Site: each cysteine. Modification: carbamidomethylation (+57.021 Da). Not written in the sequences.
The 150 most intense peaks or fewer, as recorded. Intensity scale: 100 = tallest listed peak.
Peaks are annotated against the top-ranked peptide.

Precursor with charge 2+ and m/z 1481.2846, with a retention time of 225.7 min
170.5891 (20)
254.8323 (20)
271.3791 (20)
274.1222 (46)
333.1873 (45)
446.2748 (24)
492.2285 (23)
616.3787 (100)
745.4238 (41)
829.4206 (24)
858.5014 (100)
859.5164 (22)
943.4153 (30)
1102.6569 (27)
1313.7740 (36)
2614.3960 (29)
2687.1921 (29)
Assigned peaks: 333.1873 [y3], 446.2748 [y4], 616.3787 [y6], 745.4238 [y7], 858.5014 [y8], 1313.7740 [y12], 274.1222 [b3], 492.2285 [b5]
Leading candidate: MAAAFNTTVAALEDELTQLILEGLISAR
Assignment confidence: very likely, 90%
Error: +0.6 ppm | Bond coverage: 8 of 27 | Source protein: COP9 signalosome complex subunit 1 (GPS1, Q13098) | Protein positions: 389-416 | Organism: Homo sapiens | Order taken from the database: M1-A3, A4-F5, N6-L16, T17-I20, G23-L24, S26-R28

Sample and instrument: This one is from Homo sapiens. The sample: material: brain tumor tissue; clinical group: meningioma. Protease for the digest: trypsin. The instrument in this experiment was Q Exactive; ions were fragmented by HCD.